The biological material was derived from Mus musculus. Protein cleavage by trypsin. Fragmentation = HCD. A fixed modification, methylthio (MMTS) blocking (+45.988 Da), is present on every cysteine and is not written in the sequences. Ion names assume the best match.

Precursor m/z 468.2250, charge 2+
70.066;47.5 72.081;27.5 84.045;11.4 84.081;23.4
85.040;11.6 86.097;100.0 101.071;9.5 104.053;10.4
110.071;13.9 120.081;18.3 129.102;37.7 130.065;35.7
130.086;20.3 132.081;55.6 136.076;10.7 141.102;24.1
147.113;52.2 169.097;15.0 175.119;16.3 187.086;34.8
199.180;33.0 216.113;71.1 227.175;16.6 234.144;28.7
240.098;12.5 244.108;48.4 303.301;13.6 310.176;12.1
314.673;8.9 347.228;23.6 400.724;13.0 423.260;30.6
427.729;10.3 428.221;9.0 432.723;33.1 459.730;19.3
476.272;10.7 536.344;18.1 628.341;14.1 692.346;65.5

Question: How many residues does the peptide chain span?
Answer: It has 8 residues.

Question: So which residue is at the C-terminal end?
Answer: Lysine, written K.

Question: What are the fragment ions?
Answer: {"y1": 147.113, "y3": 347.228, "y4": 476.272, "y6": 692.346, "b2": 244.108, "y1-H2O": 129.102, "y1-NH3": 130.086, "a2": 216.113, "imm E-H2O": 84.045, "imm K-NH3": 84.081, "imm L/I": 86.097}

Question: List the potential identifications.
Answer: GWSEESLK [firm]